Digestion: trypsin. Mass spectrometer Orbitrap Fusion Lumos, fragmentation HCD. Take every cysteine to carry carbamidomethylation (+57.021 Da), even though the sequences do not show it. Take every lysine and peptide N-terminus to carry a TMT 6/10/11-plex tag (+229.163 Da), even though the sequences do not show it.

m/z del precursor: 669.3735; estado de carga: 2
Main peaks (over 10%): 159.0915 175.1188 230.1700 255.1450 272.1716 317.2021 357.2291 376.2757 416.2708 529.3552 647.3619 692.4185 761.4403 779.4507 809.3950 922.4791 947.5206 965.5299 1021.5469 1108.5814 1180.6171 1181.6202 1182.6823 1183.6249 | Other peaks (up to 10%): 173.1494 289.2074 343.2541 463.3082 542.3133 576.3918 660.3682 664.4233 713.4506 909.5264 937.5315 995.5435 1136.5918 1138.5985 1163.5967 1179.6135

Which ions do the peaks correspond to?
y1	175.1188
y2	272.1716
y6	809.3950
y7	922.4791
y8	1021.5469
b1	317.2021
b2	416.2708
b3	529.3552
b4	692.4185
b5	779.4507
b6	965.5299
y2-NH3	255.1450
b5-H2O	761.4403
b6-H2O	947.5206
a1	289.2074
a4	664.4233
a6	937.5315
parent-H2O^2	660.3682
imm W	159.0915
whole tag	230.1700

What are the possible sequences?
SVLYSWTPR, 99%

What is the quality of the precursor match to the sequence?
We calculate m/z 669.3744, so the error is -1.3 ppm.

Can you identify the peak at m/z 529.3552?
Peak at m/z 529.3552, assigned b3: the first 3 residues (SVL), charge 1+.

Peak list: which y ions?
y1, y2, y6, y7 and y8.